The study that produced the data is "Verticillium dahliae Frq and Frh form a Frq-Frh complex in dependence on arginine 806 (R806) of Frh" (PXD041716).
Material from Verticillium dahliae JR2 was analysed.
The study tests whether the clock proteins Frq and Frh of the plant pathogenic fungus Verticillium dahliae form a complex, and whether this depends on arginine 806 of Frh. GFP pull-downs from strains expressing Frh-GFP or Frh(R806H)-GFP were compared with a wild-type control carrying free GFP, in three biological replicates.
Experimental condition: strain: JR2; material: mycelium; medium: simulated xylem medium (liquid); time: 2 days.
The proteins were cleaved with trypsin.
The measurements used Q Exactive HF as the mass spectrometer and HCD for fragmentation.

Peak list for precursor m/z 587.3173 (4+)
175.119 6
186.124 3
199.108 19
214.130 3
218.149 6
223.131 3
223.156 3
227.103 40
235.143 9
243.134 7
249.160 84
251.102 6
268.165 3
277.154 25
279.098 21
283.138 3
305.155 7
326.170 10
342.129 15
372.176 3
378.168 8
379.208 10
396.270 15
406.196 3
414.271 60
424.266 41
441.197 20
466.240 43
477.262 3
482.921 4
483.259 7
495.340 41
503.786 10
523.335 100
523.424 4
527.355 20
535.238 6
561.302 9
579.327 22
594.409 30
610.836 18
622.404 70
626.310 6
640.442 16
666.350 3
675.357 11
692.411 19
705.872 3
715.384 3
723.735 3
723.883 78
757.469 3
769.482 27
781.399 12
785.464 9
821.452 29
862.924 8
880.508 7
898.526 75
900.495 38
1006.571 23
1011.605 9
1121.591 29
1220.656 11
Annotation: 175.119 (y1), 186.124 (int(GK)), 199.108 (int(PE-CO)), 214.130 (b2), 227.103 (int(PE)), 243.134 (int(EL)), 251.102 (int(YD-CO)), 268.165 (int(GPL)), 279.098 (int(YD)), 326.170 (int(PEV)), 342.129 (int(DPE)), 378.168 (int(VYD)), 379.208 (y3), 396.270 (a4), 424.266 (b4), 441.197 (int(DPEV)), 466.240 (y4), 482.921 (y13+++), 495.340 (a5), 503.786 (y9++), 523.335 (b5), 561.302 (y10++), 579.327 (y5), 594.409 (a6), 610.836 (y11++), 622.404 (b6), 666.350 (y12-H2O++), 675.357 (y12++), 692.411 (y6), 723.883 (y13++), 757.469 (a7), 781.399 (y14++), 785.464 (b7), 821.452 (y7), 862.924 (y15++), 900.495 (b8), 1006.571 (y9), 1121.591 (y10), 1220.656 (y11)
Rank 1: RGPLVVYDPEVDGKELISGFR
Estimated confidence: 99%
Modified residues: none; Molecular formula: C106H168N28O32; Error: +0.9 ppm; Backbone bonds with an ion: 16 of 20; Observed mass: 2345.240 Da
Likely also present: YLEELLPVAK (2+, m/z 587.84): 218.149 (y2), 277.154 (b2), 406.196 (b3), 414.271 (y4), 527.355 (y5), 535.238 (b4), 640.442 (y6), 769.482 (y7), 898.526 (y8), 1011.605 (y9)